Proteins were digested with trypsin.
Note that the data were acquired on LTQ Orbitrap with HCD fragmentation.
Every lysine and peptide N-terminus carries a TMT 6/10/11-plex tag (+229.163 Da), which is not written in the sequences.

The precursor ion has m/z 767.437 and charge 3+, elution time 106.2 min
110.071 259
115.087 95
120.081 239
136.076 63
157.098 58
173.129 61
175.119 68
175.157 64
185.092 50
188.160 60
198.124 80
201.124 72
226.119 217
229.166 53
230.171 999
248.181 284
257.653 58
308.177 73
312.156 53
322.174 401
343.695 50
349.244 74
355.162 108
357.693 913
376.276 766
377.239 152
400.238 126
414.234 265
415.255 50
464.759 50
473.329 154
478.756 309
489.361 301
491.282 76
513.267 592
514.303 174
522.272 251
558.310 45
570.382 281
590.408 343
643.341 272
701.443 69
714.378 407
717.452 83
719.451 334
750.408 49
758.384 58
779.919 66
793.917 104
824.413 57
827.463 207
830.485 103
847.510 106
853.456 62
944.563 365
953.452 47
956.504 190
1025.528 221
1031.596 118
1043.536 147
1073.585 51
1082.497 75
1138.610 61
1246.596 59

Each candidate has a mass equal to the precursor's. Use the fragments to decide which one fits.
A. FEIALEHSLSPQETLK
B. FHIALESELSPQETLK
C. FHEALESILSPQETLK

C.

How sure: 0.99
Peak identities: 110.07 immonium H | 120.08 immonium F | 157.10 int(SP-CO) | 173.13 int(SI-CO) | 185.09 int(SP) | 198.12 int(PQ-CO) | 201.12 int(SI) | 226.12 int(PQ) | 230.17 tag ion | 257.65 b2++ | 322.17 b3++ | 349.24 a1 | 355.16 int(PQE) | 357.69 b4++ | 376.28 y1 | 377.24 b1 | 414.23 b5++ | 415.26 y5-H2O++ | 478.76 b6++ | 489.36 y2 | 513.27 b7-H2O++ | 514.30 b2 | 522.27 b7++ | 590.41 y3 | 643.34 b3 | 701.44 y4-H2O | 714.38 b4 | 719.45 y4 | 827.46 b5 | 830.49 y5-NH3 | 847.51 y5 | 944.56 y6 | 956.50 b6 | 1025.53 b7-H2O | 1031.60 y7 | 1043.54 b7 | 1138.61 b8-H2O
Probable co-eluting peptide: FNFGEEEFKFPPK, charge 3, m/z 768.43; its peaks: 473.33 y2 | 491.28 b2 | 570.38 y3 | 717.45 y4 | 824.41 b5 | 953.45 b6 | 1082.50 b7